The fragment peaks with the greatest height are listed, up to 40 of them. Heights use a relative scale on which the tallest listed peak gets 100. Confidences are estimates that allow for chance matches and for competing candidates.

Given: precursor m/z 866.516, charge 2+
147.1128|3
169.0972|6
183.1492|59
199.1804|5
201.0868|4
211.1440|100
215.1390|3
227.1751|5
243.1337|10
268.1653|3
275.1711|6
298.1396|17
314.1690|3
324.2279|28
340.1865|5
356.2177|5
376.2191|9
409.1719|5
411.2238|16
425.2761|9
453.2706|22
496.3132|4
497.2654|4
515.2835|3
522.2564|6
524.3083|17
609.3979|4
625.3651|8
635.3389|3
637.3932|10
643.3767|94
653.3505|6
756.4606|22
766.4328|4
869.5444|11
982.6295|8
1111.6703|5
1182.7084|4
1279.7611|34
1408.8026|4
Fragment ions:
- 147.11: y1
- 275.17: y3
- 376.22: y4
- 643.38: y7
- 756.46: y8
- 869.54: y9
- 982.63: y10
- 1111.67: y11
- 1182.71: y12
- 1279.76: y13
- 1408.80: y14
- 211.14: b2
- 324.23: b3
- 453.27: b4
- 625.37: y7-H2O
- 183.15: a2
- 425.28: a4
- 169.10: int. PA
- 199.18: int. LI-CO
- 201.09: int. AE
- 215.14: int. LT
- 227.18: int. LI
- 243.13: int. IE
- 268.17: int. LPG
- 298.14: int. EPA
- 314.17: int. AEL
- 340.19: int. IEP
- 356.22: int. LIE
- 411.22: int. IEPA
- 524.31: int. PAELL
- 637.39: int. PAELLL
Best hit: PLIEPAELLLPGLTGAK (confidence 99%)
Modifications: none
Calculated monoisotopic mass: 1731.0182 Da
Bonds covered: 12 of 16
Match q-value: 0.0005
Observed mass: 1731.017 Da

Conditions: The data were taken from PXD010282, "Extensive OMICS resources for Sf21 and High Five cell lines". Organisms in this study: Spodoptera frugiperda and Trichoplusia ni. Protein digestion was performed with trypsin. Where isotope peaks gave a fragment's charge, it was converted to its singly charged m/z.